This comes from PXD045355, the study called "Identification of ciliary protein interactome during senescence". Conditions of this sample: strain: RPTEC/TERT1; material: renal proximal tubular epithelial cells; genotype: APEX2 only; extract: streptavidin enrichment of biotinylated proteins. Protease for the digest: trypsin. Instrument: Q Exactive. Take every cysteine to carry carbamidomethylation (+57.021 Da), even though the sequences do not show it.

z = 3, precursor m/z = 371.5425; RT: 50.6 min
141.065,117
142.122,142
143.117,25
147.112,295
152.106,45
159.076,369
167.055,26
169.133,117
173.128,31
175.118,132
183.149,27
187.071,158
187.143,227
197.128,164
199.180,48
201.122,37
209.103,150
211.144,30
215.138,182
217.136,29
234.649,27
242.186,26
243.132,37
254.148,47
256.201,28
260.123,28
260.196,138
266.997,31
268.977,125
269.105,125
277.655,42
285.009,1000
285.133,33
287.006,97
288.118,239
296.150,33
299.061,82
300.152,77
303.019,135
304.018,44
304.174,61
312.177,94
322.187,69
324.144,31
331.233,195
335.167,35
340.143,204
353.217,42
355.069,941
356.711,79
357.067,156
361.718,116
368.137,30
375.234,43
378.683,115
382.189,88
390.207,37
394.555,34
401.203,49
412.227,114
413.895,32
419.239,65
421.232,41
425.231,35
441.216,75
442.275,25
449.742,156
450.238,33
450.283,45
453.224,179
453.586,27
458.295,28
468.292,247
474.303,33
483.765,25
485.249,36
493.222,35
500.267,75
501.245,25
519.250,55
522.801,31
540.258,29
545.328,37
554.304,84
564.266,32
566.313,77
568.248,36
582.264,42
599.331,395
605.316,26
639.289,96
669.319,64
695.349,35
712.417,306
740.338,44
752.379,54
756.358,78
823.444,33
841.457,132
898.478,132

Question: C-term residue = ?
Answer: Lysine, K.

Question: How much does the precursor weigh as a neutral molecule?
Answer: Subtract 1.00728 from the m/z and multiply the result by 3: 1111.606 Da.

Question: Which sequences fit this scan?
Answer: ITGEIMHALK - 99%

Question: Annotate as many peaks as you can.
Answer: 147.112 = y(1), 187.143 = a(2), 197.128 = b(2)-H2O, 215.138 = b(2), 234.649 = y(4)++, 242.186 = y(2)-H2O, 254.148 = b(3)-H2O, 260.196 = y(2), 288.118 = int. TGE, 300.152 = int. GEI, 322.187 = int. HAL, 331.233 = y(3), 340.143 = int. MHA, 356.711 = y(6)++, 382.189 = int. IMH, 401.203 = b(4), 412.227 = y(7)-H2O++, 421.232 = y(7)++, 449.742 = y(8)++, 450.283 = y(4)-H2O, 453.224 = int. IMHA, 468.292 = y(4), 500.267 = y(9)++, 599.331 = y(5), 712.417 = y(6), 823.444 = y(7)-H2O, 841.457 = y(7), 898.478 = y(8)

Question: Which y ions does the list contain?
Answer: y1, y2, y3, y4, y5, y6, y7, y8 and y9.